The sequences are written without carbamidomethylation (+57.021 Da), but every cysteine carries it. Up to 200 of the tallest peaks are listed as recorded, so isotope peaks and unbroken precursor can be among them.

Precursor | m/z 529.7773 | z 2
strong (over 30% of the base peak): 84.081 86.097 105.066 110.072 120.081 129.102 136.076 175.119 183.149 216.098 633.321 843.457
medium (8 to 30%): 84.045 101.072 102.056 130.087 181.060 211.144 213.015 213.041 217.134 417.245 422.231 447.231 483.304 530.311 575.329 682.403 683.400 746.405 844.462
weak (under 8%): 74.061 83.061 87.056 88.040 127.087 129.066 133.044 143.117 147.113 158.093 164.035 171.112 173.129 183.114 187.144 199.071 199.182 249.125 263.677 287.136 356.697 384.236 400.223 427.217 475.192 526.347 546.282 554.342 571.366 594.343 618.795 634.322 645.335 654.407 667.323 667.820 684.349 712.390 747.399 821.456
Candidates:
1. SQPISELER (confident)
Modified residues: none | Molecular formula: C44H75N13O17 | Calculated monoisotopic mass: 1057.5404 Da | Backbone bonds with an ion: 5 of 8 | Protein match: Dipeptidyl peptidase 3 (DPMN_086530, A0A9D4QVA4) | Location: 91-99 | Taxon: Dreissena polymorpha | Neutral mass: 1057.540 Da | Residues whose order the peaks leave open: S1-Q2, S5-E6, L7-E8
Marked peaks: 84.045 imm. E-H2O, 86.097 imm. L/I, 101.072 imm. Q, 102.056 imm. E, 158.093 y1-NH3, 175.119 y1, 199.071 b2-NH3, 216.098 b2, 287.136 y2-NH3, 400.223 y3-NH3, 417.245 y3, 422.231 y7++, 427.217 internal PISE, 633.321 y5, 634.322 y5 isotope, 746.405 y6, 843.457 y7, 844.462 y7 isotope

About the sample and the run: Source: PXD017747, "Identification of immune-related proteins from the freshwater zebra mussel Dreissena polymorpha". The sample is from Dreissena polymorpha. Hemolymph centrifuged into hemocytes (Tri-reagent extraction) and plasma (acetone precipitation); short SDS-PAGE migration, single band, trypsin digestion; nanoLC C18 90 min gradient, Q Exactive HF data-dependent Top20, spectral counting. Peptides were generated by digestion with trypsin. What were the spectra measured on? Q Exactive HF.